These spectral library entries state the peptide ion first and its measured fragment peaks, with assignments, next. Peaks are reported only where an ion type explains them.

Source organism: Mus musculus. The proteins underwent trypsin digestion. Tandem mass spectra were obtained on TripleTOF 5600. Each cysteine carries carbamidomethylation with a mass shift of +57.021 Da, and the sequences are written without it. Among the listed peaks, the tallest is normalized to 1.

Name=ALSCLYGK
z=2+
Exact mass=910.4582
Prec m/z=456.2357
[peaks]
129.103  0.06 [y1-18]
157.134  0.14 [a2]
367.192  0.17 [y3]
640.322  0.12 [y5]
727.342  1.00 [y6]
840.430  0.12 [y7]
END
Posterior probability: 99%

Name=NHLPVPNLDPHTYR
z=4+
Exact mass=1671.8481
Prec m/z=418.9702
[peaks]
252.105  0.24 [b2]
337.173  0.13 [y5^2]
347.189  0.18 [b3-18]
365.193  0.68 [b3]
439.234  0.22 [y3]
462.241  0.25 [b4]
508.257  0.11 [y8^2]
561.304  0.27 [b5]
609.313  0.13 [b11-17^2]
673.347  1.00 [y5]
788.369  0.13 [y6]
901.449  0.08 [y7]
1015.505  0.14 [y8]
1112.558  0.38 [y9]
END
Posterior probability: 99%

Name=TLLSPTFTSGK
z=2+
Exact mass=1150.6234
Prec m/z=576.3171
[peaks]
120.083  0.10 [Imm-F]
187.144  0.36 [a2]
204.135  0.09 [y2]
215.142  0.41 [b2]
328.221  0.16 [b3]
392.207  0.09 [y4]
415.263  0.18 [b4]
737.378  0.70 [y7]
824.419  0.93 [y8]
937.500  1.00 [y9]
END
Posterior probability: 99%